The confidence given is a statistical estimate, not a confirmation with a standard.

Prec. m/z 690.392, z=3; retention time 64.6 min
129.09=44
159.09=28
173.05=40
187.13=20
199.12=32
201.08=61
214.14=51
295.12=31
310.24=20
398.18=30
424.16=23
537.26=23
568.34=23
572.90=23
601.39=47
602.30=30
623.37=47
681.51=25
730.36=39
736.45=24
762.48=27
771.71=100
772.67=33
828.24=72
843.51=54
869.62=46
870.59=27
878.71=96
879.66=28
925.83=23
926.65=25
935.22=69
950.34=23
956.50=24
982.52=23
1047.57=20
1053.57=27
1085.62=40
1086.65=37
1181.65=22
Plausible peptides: {"AELTLGLRAPPTLLSTSSGGK": "good"}
Mods: none | Elemental formula: C90H157N25O30 | Calculated monoisotopic mass: 2068.1528 Da | Bond coverage: 9 of 20 | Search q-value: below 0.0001 | From protein: Smoothelin (Smtn, Q921U8) | Position in protein: 484-504
Marked peaks:
m/z 771.71: y_16 2+
m/z 878.71: y_18 2+
m/z 828.24: y_17 2+
m/z 935.22: y_19 2+
m/z 201.08: b_2
m/z 623.37: y_7
m/z 129.09: y_1-H2O
m/z 173.05: a_2
m/z 762.48: y_16-H2O 2+
m/z 736.45: y_8
m/z 572.90: y_12 2+
m/z 950.34: y_10
m/z 1047.57: y_11
m/z 187.13: y_2-NH3

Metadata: Organism of origin: Mus musculus. The proteins underwent trypsin digestion. Mass spectrometer Orbitrap Fusion, fragmentation HCD. Low-resolution MS/MS; allow 0.5 m/z on fragment masses.